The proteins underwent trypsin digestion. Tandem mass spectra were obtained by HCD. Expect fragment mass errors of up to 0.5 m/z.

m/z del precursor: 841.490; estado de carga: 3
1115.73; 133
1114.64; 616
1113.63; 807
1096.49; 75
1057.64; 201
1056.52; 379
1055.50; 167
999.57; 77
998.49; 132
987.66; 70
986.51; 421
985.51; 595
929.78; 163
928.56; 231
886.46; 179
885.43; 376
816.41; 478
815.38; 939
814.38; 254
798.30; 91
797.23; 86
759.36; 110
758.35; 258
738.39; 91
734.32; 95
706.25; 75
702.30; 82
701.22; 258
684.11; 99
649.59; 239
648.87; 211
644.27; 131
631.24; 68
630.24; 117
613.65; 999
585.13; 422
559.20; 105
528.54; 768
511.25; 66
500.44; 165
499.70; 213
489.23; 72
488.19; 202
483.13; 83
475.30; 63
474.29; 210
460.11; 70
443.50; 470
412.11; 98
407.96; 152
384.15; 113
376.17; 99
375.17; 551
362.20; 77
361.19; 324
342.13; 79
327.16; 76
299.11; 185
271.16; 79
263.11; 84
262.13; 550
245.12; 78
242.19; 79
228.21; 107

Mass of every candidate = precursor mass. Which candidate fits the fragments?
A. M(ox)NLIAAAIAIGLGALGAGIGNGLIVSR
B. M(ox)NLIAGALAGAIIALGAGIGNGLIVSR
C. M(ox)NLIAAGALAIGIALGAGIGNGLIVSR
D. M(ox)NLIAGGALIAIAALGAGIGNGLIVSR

Best fit: A

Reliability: very strong, 99%
Peak labels: y2 = 262.13, y3 = 361.19, y3 iso1 = 362.20, b3 = 375.17, b3 iso1 = 376.17, a4 = 460.11, y4 = 474.29, y4 iso1 = 475.30, b4 = 488.19, b4 iso1 = 489.23, b5 = 559.20, b13²⁺ or y13²⁺ = 613.65, b6 = 630.24, y6 = 644.27, b14²⁺ = 648.87, y14²⁺ = 649.59, b7 = 701.22, b7 iso1 = 702.30, y16²⁺ or b16²⁺ = 734.32, y7 = 758.35, y7 iso1 = 759.36, b18²⁺ or y8-NH3 = 798.30, b8 = 814.38, y8 = 815.38, y8 iso1 = 816.41, b9 = 885.43, b9 iso1 = 886.46, y9 = 928.56, y10 = 985.51, y10 iso1 = 986.51, b10 = 998.49, b10 iso1 = 999.57, b11 = 1055.50, y11 = 1056.52, y11 iso1 = 1057.64, y12-NH3 = 1096.49, y12 = 1113.63, y12 iso1 = 1114.64